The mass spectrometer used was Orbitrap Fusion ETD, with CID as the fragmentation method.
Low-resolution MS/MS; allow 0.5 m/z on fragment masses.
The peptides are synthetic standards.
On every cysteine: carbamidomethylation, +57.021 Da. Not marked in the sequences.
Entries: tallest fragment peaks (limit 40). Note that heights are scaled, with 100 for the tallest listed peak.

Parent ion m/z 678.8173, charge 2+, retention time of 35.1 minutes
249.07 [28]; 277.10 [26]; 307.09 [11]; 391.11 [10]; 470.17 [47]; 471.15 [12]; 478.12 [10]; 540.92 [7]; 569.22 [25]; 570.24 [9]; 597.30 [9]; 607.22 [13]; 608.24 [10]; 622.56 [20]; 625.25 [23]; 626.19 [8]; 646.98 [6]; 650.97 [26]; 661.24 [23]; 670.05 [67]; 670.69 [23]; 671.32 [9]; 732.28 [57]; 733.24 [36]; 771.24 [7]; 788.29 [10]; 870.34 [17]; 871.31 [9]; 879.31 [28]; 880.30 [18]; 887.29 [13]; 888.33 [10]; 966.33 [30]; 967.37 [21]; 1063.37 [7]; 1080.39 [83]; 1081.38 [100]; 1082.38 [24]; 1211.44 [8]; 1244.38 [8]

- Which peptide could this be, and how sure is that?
  IYNSFYVYCK
Confidence in the match: 99%

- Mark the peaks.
  m/z 249.07: a2
m/z 277.10: b2
m/z 307.09: y2
m/z 391.11: b3
m/z 470.17: y3
m/z 471.15: y3 iso1
m/z 478.12: b4
m/z 540.92: y8^2
m/z 569.22: y4
m/z 570.24: y4 iso1
m/z 597.30: a5
m/z 607.22: b5-H2O
m/z 622.56: y9^2
m/z 625.25: b5
m/z 626.19: b5 iso1
m/z 670.05: prec-H2O^2
m/z 732.28: y5
m/z 771.24: b6-NH3
m/z 788.29: b6
m/z 870.34: b7-NH3
m/z 871.31: b7-NH3 iso1
m/z 879.31: y6
m/z 880.30: y6 iso1
m/z 887.29: b7
m/z 966.33: y7
m/z 967.37: y7 iso1
m/z 1063.37: y8-NH3
m/z 1080.39: y8

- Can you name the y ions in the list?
  y2, y3, y4, y5, y6, y7, y8 and y9.

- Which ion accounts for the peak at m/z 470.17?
  Assignment for m/z 470.17: y3, i.e. the last 3 residues (YCK), charge 1+.

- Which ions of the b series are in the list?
  b2, b3, b4, b5, b6 and b7.